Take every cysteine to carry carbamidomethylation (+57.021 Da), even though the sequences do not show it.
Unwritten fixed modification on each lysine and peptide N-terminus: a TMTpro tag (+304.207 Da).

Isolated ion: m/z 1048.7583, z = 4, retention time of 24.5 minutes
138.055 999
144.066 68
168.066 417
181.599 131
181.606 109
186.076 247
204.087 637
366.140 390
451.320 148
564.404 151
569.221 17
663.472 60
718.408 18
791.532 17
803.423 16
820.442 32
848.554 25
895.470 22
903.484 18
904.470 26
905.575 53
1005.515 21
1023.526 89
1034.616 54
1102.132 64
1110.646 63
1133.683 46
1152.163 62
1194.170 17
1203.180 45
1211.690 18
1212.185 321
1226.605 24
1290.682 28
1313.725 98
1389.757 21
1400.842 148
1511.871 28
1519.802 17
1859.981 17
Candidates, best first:
  ANTTQPGIVEGGQVLK plus an N-glycan near 1972 Da; its composition is open | fairly high, 90%
Ion assignments:
HexNAc fragment: 138.06
HexNAc fragment: 144.07
HexNAc-2H2O: 168.07
HexNAc-H2O: 186.08
HexNAc: 204.09
HexHexNAc: 366.14
y1: 451.32
y2: 564.40
y3: 663.47
y4: 791.53
b5-NH3: 803.42
b5: 820.44
y5: 848.55
y6: 905.58
y7: 1034.62
Y0²⁺: 1110.65
y8: 1133.68
Y1²⁺: 1212.19
Y2²⁺: 1313.73
y11: 1400.84
y12-NH3: 1511.87

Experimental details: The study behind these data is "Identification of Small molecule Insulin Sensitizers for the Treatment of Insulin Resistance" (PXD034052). organism=Mus musculus. Sample details: multiplex: pooled TMTpro-16plex channels of mixed experimental conditions. Peptides were generated by digestion with trypsin. Fragmentation by HCD; spectra measured on Orbitrap Eclipse.